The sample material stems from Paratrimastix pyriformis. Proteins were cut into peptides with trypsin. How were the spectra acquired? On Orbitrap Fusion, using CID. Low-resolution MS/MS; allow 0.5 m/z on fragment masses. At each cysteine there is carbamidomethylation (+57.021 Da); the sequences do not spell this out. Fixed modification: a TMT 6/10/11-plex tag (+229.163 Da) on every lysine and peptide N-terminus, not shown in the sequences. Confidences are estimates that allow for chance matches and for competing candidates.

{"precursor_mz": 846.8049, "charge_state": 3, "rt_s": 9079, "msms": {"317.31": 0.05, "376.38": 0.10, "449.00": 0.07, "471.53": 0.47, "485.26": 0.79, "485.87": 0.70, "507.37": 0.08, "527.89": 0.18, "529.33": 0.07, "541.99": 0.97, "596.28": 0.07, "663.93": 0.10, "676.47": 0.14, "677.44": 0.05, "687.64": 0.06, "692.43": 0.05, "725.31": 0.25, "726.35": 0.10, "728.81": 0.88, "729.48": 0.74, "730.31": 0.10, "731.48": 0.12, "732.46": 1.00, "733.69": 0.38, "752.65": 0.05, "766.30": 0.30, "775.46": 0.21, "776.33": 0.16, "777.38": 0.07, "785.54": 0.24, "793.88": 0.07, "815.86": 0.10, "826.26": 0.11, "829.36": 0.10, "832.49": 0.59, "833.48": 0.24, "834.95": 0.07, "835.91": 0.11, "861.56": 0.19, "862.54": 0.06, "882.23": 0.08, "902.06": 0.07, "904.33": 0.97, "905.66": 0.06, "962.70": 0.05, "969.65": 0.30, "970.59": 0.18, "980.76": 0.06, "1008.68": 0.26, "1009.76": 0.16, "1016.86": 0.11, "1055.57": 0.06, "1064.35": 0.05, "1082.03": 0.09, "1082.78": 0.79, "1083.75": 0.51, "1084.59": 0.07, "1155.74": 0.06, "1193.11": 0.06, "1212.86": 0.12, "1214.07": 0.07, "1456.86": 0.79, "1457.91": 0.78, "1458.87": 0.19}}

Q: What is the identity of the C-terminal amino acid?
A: It is lysine (K).

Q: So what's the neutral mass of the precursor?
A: A neutral mass of 2537.393 Da follows from (m/z − 1.00728) × 3.

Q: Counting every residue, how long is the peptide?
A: The peptide has 18 residues.

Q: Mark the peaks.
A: [(317.31, "b1"), (376.38, "y1"), (485.26, "b7++"), (507.37, "y2"), (529.33, "b3"), (541.99, "b8++"), (663.93, "b10++"), (676.47, "b4"), (677.44, "b4 iso1"), (692.43, "b11++"), (728.81, "y10++"), (732.46, "y4"), (766.30, "b12++"), (775.46, "b5"), (785.54, "y11++"), (832.49, "b6"), (833.48, "b6 iso1"), (861.56, "y5"), (862.54, "y5 iso1"), (904.33, "b14++"), (969.65, "b7"), (970.59, "b7 iso1"), (1008.68, "y6"), (1009.76, "y6 iso1"), (1016.86, "b16++"), (1082.03, "b17++"), (1155.74, "y7"), (1212.86, "y8"), (1456.86, "y10"), (1457.91, "y10 iso1")]

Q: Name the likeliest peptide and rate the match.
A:
* SVIFVGHIPFGFFEPQMK (confidence 99%)

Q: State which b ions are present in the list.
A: b1, b3, b4, b5, b6, b7, b8, b10, b11, b12, b14, b16 and b17.

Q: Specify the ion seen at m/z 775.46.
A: m/z 775.46 is identified as b5, representing the first 5 residues (SVIFV), charge 1+.

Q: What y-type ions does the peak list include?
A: y1, y2, y4, y5, y6, y7, y8, y10 and y11.

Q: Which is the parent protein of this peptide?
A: FHA domain-interacting nucleolar phosphoprotein (PAPYR_1339, A0ABQ8UUE3), residues 62 to 79.